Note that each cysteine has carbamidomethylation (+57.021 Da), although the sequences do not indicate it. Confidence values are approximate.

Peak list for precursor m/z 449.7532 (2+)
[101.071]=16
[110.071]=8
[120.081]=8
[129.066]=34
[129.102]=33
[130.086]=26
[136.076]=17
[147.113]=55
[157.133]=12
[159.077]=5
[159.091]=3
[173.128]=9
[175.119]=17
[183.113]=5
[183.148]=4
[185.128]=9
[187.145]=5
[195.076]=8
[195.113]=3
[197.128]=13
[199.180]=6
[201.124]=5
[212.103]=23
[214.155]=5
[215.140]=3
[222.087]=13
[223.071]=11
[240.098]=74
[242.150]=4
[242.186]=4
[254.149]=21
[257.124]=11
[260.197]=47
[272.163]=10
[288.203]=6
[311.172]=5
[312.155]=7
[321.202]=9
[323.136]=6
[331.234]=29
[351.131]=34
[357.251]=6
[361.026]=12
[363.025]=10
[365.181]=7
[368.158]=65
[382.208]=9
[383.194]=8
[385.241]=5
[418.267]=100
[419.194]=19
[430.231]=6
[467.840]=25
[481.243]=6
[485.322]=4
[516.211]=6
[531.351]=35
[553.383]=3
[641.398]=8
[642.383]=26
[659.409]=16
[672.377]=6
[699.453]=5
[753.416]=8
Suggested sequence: [-17.0265]-QQQLSALK
Chance of being right: 0.99
PTMs: cyclisation to pyroglutamate on the N-terminus
Calculated mass: 897.4920 Da
Precursor error: -0.1 ppm
Residues the ladder does not order: Q1-Q2
Annotation: 147.113: y1, 260.197: y2, 331.234: y3, 418.267: y4, 531.351: y5, 659.409: y6, 240.098: b2, 368.158: b3, 481.243: b4, 129.102: y1-H2O, 130.086: y1-NH3, 242.186: y2-H2O, 201.124: y4-NH3++, 641.398: y6-H2O, 642.383: y6-NH3, 321.202: y6-H2O++, 222.087: b2-H2O, 223.071: b2-NH3, 351.131: b3-NH3, 212.103: a2, 157.133: internal AL-CO, 159.077: internal SA, 185.128: internal AL, 214.155: internal QL-CO, 242.150: internal QL, 254.149: internal LSA-H2O, 257.124: internal QQ, 272.163: internal LSA, 101.071: Q immonium

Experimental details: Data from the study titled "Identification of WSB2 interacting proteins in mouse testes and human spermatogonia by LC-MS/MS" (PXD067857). Species listed for the study: Homo sapiens and Mus musculus. The sample: material: testis lysate; treatment: anti-WSB2 pull-down. Cleaved with trypsin. MS/MS acquired on Orbitrap Fusion Lumos. Multiply charged fragments may be listed at their singly charged m/z, since the data were charge-deconvoluted.